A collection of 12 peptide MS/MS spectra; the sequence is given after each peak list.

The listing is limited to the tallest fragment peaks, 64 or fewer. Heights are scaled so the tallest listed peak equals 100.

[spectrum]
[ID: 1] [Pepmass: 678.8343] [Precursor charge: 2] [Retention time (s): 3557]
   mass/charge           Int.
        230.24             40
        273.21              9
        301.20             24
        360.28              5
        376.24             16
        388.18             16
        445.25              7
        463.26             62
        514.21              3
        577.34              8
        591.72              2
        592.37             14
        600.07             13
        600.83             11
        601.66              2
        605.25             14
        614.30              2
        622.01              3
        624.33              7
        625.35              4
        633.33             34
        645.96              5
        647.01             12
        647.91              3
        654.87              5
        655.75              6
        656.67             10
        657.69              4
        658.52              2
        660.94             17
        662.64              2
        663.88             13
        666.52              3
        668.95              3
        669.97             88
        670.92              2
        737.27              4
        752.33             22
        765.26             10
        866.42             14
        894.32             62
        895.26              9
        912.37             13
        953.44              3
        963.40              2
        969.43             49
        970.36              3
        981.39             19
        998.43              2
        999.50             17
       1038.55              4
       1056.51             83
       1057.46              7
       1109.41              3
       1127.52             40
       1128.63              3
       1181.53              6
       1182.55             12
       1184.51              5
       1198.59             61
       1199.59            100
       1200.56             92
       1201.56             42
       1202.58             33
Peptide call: [TMT6plex]-ASGC[Carbamidomethyl]C[Carbamidomethyl]ESK[TMT6plex] (confident, 99%)
Peak identities:
m/z 273.21: a1
m/z 301.20: b1
m/z 360.28: a2
m/z 376.24: y1
m/z 388.18: b2
m/z 463.26: y2
m/z 592.37: y3
m/z 605.25: b4
m/z 669.97: prec-H2O++
m/z 737.27: a5
m/z 752.33: y4
m/z 765.26: b5
m/z 894.32: b6
m/z 895.26: b6 isotope
m/z 912.37: y5
m/z 953.44: a7
m/z 963.40: b7-H2O
m/z 969.43: y6
m/z 970.36: y6 isotope
m/z 981.39: b7
m/z 1038.55: y7-H2O
m/z 1056.51: y7
m/z 1057.46: y7 isotope

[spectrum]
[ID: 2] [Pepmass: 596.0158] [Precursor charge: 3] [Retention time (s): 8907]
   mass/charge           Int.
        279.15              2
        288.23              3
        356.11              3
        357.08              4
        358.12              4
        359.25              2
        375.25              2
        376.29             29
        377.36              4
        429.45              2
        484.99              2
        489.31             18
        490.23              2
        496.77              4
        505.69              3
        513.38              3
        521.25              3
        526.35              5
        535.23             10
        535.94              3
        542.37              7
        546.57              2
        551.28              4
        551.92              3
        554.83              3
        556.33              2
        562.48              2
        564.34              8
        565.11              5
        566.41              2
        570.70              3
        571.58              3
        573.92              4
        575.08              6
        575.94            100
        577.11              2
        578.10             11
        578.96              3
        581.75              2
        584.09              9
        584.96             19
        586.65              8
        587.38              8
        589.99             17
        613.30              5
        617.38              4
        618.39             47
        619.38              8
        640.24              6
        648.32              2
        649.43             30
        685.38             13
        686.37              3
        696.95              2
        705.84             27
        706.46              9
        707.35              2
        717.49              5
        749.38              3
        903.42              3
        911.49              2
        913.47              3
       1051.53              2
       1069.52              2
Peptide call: [TMT6plex]-GGVLEPEGTVEIK[TMT6plex] (confident, 99%)
Peak identities:
m/z 376.29: y1
m/z 377.36: y1 isotope
m/z 489.31: y2
m/z 490.23: y2 isotope
m/z 535.23: b9++
m/z 551.28: y8++
m/z 556.33: b4
m/z 575.94: b10-H2O++
m/z 584.96: b10++
m/z 589.99: prec-H2O+++
m/z 618.39: y3
m/z 619.38: y3 isotope
m/z 649.43: b11++
m/z 685.38: b5
m/z 686.37: b5 isotope
m/z 705.84: b12++
m/z 717.49: y4
m/z 911.49: b7
m/z 1051.53: b9-H2O
m/z 1069.52: b9

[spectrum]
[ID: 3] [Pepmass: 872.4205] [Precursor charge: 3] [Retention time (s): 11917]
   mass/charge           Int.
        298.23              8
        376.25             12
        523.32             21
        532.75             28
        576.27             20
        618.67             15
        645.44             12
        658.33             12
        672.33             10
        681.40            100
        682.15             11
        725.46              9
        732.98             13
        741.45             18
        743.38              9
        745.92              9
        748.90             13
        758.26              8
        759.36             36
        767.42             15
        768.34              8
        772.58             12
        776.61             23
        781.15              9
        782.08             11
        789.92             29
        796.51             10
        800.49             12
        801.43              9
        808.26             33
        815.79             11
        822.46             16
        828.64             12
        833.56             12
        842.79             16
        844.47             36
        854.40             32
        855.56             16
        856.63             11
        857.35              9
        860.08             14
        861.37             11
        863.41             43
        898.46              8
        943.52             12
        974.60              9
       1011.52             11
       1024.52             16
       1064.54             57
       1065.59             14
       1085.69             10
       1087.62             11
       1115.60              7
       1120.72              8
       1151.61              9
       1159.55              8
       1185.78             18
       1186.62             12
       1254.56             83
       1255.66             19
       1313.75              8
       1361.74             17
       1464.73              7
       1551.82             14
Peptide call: [TMT6plex]-TNDYDWTEPLSPAEDEFK[TMT6plex] (confident, 99%)
Peak identities:
m/z 376.25: y1
m/z 523.32: y2
m/z 532.75: y7++
m/z 576.27: y8++
m/z 672.33: y10-H2O++
m/z 681.40: y10++
m/z 732.98: b10++
m/z 745.92: y11++
m/z 767.42: y4
m/z 768.34: y4 isotope
m/z 776.61: b11++
m/z 796.51: y12++
m/z 1024.52: b6
m/z 1064.54: y7
m/z 1065.59: y7 isotope
m/z 1120.72: b17++
m/z 1151.61: y8
m/z 1254.56: b8
m/z 1255.66: b8 isotope
m/z 1361.74: y10
m/z 1464.73: b10
m/z 1551.82: b11

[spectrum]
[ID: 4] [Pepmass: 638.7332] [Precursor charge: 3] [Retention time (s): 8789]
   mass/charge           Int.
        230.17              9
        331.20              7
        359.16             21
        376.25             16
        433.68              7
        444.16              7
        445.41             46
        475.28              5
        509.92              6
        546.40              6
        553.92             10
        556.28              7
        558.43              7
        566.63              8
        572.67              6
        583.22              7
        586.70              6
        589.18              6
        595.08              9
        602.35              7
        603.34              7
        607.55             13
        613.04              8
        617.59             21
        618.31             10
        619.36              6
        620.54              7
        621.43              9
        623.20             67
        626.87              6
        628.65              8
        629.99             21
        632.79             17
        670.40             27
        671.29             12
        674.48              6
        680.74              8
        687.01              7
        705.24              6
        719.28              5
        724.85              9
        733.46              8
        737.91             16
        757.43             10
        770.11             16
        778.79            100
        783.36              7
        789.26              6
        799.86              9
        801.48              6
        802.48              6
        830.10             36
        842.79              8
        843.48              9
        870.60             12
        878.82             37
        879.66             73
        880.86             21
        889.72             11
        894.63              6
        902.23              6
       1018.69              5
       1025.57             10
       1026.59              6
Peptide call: [TMT6plex]-EPVDIIEGVK[TMT6plex]K[TMT6plex] (confident, 99%)
Peak identities:
m/z 331.20: a1
m/z 359.16: b1
m/z 376.25: y1
m/z 445.41: y4++
m/z 509.92: y5++
m/z 566.63: y6++
m/z 623.20: y7++
m/z 632.79: prec-H2O+++
m/z 670.40: b4
m/z 671.29: b4 isotope
m/z 680.74: y8++
m/z 733.46: y2
m/z 770.11: b10++
m/z 778.79: y10++
m/z 783.36: b5
m/z 889.72: y4
m/z 1018.69: y5
m/z 1025.57: b7
m/z 1026.59: b7 isotope

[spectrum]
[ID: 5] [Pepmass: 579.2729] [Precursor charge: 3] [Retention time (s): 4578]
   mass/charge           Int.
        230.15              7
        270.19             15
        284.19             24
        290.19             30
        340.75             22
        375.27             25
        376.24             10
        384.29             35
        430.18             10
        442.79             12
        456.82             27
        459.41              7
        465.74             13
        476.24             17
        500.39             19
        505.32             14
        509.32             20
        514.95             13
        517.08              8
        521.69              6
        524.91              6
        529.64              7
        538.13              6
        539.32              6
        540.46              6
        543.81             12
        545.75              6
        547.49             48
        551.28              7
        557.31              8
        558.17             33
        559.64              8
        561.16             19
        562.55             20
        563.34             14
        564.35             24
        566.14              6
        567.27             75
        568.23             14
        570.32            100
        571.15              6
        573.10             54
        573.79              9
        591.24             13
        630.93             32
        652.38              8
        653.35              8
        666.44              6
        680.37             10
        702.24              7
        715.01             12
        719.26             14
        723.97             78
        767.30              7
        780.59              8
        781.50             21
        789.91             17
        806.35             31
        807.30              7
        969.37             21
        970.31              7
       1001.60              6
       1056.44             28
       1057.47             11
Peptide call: [TMT6plex]-EAHISYSQDADDR (confident, 99%)
Peak identities:
m/z 284.19: b3++
m/z 290.19: y2
m/z 340.75: b4++
m/z 384.29: b5++
m/z 430.18: b2
m/z 456.82: b6-H2O++
m/z 465.74: b6++
m/z 476.24: y4
m/z 500.39: b7-H2O++
m/z 509.32: b7++
m/z 564.35: b8-H2O++
m/z 567.27: b3
m/z 568.23: b3 isotope
m/z 591.24: y5
m/z 630.93: b9++
m/z 652.38: a4
m/z 666.44: b10++
m/z 680.37: b4
m/z 702.24: y6-NH3
m/z 715.01: b11-H2O++
m/z 719.26: y6
m/z 723.97: b11++
m/z 767.30: b5
m/z 781.50: b12++
m/z 806.35: y7
m/z 807.30: y7 isotope
m/z 969.37: y8
m/z 970.31: y8 isotope
m/z 1056.44: y9
m/z 1057.47: y9 isotope

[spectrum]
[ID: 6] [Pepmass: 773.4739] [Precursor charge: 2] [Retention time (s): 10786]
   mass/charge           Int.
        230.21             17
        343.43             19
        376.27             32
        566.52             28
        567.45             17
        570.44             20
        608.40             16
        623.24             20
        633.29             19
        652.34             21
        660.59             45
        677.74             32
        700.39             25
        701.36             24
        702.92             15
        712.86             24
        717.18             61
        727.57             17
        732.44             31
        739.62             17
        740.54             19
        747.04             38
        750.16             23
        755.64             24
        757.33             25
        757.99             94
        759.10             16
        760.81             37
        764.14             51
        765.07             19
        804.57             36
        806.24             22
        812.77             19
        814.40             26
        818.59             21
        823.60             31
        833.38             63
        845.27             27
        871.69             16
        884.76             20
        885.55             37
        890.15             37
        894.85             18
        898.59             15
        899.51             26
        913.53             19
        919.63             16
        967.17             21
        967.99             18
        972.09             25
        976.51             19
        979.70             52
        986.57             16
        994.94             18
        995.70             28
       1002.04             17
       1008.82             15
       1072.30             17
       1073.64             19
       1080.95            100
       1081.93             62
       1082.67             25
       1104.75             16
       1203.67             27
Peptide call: [TMT6plex]-IVQMLVQEK[TMT6plex] (fairly confident, 90%)
Peak identities:
m/z 376.27: y1
m/z 570.44: b3
m/z 633.29: y3
m/z 732.44: y4
m/z 764.14: prec-H2O++
m/z 814.40: b5
m/z 913.53: b6
m/z 976.51: y6
m/z 1104.75: y7
m/z 1203.67: y8

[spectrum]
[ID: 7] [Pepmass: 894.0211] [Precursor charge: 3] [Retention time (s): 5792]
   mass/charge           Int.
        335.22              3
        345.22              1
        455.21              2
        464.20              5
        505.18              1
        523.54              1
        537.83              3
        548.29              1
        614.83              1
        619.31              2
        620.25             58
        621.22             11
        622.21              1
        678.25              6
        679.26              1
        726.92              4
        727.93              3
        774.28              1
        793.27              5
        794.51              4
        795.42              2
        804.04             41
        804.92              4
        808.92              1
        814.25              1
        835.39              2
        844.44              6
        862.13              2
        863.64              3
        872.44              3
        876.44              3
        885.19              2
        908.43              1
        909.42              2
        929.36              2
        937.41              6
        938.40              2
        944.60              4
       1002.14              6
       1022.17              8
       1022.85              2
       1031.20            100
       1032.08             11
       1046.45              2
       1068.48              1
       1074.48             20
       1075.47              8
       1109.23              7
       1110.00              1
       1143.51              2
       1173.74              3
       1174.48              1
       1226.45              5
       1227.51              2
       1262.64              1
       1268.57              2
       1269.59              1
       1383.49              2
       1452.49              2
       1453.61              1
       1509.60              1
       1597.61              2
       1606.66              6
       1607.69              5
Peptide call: [TMT6plex]-DC[Carbamidomethyl]DPGYHPGPEGTC[Carbamidomethyl]DDVDEC[Carbamidomethyl]R (confident, 99%)
Peak identities:
m/z 335.22: y2
m/z 345.22: b1
m/z 464.20: y3
m/z 537.83: b7++
m/z 620.25: b3
m/z 621.22: b3 isotope
m/z 726.92: y12++
m/z 793.27: y6
m/z 804.04: y14++
m/z 872.44: y15++
m/z 937.41: b6
m/z 938.40: b6 isotope
m/z 944.60: b15++
m/z 1002.14: b16++
m/z 1022.17: y18-H2O++
m/z 1031.20: y18++
m/z 1074.48: b7
m/z 1075.47: b7 isotope
m/z 1109.23: b18++
m/z 1173.74: b19++
m/z 1226.45: y10
m/z 1227.51: y10 isotope
m/z 1452.49: y12
m/z 1453.61: y12 isotope
m/z 1509.60: y13
m/z 1606.66: y14
m/z 1607.69: y14 isotope

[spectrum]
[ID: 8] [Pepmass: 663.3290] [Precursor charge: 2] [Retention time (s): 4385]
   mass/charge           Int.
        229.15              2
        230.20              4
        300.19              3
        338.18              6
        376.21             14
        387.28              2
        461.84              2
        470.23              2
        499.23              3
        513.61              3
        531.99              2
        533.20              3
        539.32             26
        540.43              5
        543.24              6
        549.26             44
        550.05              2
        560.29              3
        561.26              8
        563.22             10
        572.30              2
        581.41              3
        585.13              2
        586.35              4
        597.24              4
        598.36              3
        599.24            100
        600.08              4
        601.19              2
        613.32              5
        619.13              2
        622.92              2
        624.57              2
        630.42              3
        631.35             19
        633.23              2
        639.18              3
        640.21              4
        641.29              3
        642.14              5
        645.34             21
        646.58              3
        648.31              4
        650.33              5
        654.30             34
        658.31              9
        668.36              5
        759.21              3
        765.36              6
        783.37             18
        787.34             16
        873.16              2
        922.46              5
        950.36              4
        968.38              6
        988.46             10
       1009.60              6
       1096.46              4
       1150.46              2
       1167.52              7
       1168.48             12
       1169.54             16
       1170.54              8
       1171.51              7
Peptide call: [Acetyl]-GEASRDEYK[TMT6plex] (confident, 99%)
Peak identities:
m/z 229.15: b2
m/z 300.19: b3
m/z 376.21: y1
m/z 387.28: b4
m/z 470.23: y5++
m/z 539.32: y2
m/z 540.43: y2 isotope
m/z 543.24: b5
m/z 549.26: y7++
m/z 640.21: b6-H2O
m/z 650.33: y3-H2O
m/z 654.30: prec-H2O++
m/z 658.31: b6
m/z 668.36: y3
m/z 765.36: y4-H2O
m/z 783.37: y4
m/z 787.34: b7
m/z 950.36: b8
m/z 1009.60: y6-NH3

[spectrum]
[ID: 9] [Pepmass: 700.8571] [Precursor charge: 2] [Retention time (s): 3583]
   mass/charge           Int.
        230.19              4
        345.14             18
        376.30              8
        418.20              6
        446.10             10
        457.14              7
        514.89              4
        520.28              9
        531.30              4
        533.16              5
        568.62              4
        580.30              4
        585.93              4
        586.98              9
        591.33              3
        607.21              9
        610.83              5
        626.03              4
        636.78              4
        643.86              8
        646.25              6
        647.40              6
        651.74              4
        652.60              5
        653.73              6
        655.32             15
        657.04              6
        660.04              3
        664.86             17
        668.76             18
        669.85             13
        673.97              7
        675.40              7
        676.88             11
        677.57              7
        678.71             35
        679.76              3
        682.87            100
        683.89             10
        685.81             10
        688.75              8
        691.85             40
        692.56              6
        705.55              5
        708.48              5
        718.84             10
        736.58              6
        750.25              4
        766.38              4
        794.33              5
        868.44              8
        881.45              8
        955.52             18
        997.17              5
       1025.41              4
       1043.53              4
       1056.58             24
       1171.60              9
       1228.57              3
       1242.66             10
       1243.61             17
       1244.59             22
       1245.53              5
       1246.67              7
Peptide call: [TMT6plex]-DTSC[Carbamidomethyl]TSGSK[TMT6plex] (confident, 99%)
Peak identities:
m/z 345.14: b1
m/z 376.30: y1
m/z 418.20: a2
m/z 446.10: b2
m/z 520.28: y3
m/z 533.16: b3
m/z 607.21: y4
m/z 675.40: b4-H2O
m/z 691.85: prec-H2O++
m/z 708.48: y5
m/z 766.38: a5
m/z 794.33: b5
m/z 868.44: y6
m/z 881.45: b6
m/z 955.52: y7
m/z 1025.41: b8
m/z 1056.58: y8

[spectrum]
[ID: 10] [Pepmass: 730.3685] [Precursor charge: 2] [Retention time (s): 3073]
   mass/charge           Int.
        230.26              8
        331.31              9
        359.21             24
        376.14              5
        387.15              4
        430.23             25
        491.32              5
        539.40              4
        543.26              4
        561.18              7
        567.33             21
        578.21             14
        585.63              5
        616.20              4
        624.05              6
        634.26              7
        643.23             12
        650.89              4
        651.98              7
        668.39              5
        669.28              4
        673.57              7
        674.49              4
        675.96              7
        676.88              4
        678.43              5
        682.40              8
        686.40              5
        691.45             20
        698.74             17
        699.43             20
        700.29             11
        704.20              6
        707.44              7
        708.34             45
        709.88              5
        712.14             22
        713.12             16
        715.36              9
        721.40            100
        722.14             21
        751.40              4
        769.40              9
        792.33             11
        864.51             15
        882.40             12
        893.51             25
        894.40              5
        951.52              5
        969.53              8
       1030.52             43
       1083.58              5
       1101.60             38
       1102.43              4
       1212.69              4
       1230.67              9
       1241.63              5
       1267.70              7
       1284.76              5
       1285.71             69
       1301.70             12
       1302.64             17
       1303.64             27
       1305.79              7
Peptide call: [TMT6plex]-EAHTTISSNDR (confident, 99%)
Peak identities:
m/z 331.31: a1
m/z 359.21: b1
m/z 387.15: y3-NH3
m/z 430.23: b2
m/z 491.32: y4
m/z 539.40: a3
m/z 561.18: y5-NH3
m/z 567.33: b3
m/z 578.21: y5
m/z 643.23: b10++
m/z 668.39: b4
m/z 691.45: y6
m/z 721.40: prec-H2O++
m/z 751.40: b5-H2O
m/z 769.40: b5
m/z 792.33: y7
m/z 864.51: b6-H2O
m/z 882.40: b6
m/z 893.51: y8
m/z 894.40: y8 isotope
m/z 951.52: b7-H2O
m/z 969.53: b7
m/z 1030.52: y9
m/z 1083.58: y10-H2O
m/z 1101.60: y10
m/z 1102.43: y10 isotope
m/z 1267.70: b10-H2O
m/z 1285.71: b10

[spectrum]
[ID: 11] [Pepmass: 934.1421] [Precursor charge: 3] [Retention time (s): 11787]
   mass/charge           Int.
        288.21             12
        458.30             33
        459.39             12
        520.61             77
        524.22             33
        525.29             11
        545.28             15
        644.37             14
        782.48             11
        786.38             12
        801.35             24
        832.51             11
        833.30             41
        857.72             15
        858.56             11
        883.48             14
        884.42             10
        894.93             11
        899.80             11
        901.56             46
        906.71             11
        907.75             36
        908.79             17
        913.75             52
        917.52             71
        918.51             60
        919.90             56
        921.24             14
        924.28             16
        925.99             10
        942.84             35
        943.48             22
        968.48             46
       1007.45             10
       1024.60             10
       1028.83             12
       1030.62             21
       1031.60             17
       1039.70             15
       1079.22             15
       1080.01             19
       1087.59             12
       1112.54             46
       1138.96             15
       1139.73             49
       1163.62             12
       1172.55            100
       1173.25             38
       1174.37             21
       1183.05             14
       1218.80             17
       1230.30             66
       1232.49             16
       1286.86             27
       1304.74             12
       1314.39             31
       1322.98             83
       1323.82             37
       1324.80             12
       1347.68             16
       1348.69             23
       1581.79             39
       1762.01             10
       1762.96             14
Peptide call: [TMT6plex]-IDSVTGDIFSTAPLDRETESVYR (confident, 99%)
Peak identities:
m/z 458.30: b2
m/z 459.39: b2 isotope
m/z 520.61: y8++
m/z 524.22: y4
m/z 525.29: y4 isotope
m/z 545.28: b3
m/z 644.37: b4
m/z 883.48: y7
m/z 884.42: y7 isotope
m/z 917.52: b7
m/z 942.84: y16++
m/z 1028.83: y18++
m/z 1030.62: b8
m/z 1031.60: b8 isotope
m/z 1039.70: y8
m/z 1079.22: y19++
m/z 1138.96: b19++
m/z 1172.55: y21++
m/z 1183.05: b20++
m/z 1232.49: b21++
m/z 1304.74: b22-H2O++
m/z 1347.68: b11-H2O or y11-NH3
m/z 1762.01: b15

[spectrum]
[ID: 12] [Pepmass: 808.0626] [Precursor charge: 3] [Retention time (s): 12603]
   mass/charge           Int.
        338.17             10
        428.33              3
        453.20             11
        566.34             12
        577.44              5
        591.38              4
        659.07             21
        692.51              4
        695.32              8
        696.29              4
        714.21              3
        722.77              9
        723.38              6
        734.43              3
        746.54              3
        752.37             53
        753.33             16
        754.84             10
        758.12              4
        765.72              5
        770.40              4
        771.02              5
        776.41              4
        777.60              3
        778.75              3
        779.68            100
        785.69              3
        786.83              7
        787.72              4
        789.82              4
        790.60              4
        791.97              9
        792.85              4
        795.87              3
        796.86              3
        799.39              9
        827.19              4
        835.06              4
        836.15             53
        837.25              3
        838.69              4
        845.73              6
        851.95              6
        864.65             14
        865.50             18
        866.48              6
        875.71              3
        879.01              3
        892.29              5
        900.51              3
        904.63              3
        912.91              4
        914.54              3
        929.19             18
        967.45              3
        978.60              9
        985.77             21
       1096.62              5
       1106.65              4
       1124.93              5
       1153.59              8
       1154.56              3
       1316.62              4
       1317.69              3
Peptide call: [TMT6plex]-VVYTC[Carbamidomethyl]DEGYQLLGEIDYR (confident, 99%)
Peak identities:
m/z 338.17: y2
m/z 428.33: b2
m/z 453.20: y3
m/z 566.34: y4
m/z 591.38: b3
m/z 659.07: b9++
m/z 692.51: b4
m/z 695.32: y5
m/z 696.29: y5 isotope
m/z 722.77: b10++
m/z 734.43: y6-H2O
m/z 752.37: y6
m/z 753.33: y6 isotope
m/z 770.40: b11-H2O++
m/z 779.68: b11++
m/z 836.15: b12++
m/z 864.65: b13++
m/z 865.50: y7
m/z 866.48: y7 isotope
m/z 929.19: b14++
m/z 967.45: b6
m/z 978.60: y8
m/z 985.77: b15++
m/z 1096.62: b7
m/z 1106.65: y9
m/z 1153.59: b8
m/z 1154.56: b8 isotope
m/z 1316.62: b9
m/z 1317.69: b9 isotope

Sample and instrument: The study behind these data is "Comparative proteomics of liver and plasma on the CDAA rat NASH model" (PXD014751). The sample was obtained from Rattus norvegicus. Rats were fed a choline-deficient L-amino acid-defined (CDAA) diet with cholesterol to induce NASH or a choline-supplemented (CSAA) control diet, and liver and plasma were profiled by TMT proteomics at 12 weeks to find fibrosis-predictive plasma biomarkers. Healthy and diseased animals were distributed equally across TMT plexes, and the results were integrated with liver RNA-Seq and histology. Sample details: strain: Han Wistar (RjHan:WI); time: 12 weeks on diet; diet: CDAA and CSAA animals mixed in one TMT plex. Protein cleavage by trypsin. The measurements used Orbitrap Fusion Lumos as the mass spectrometer and CID for fragmentation. Fragment tolerance: 0.5 m/z.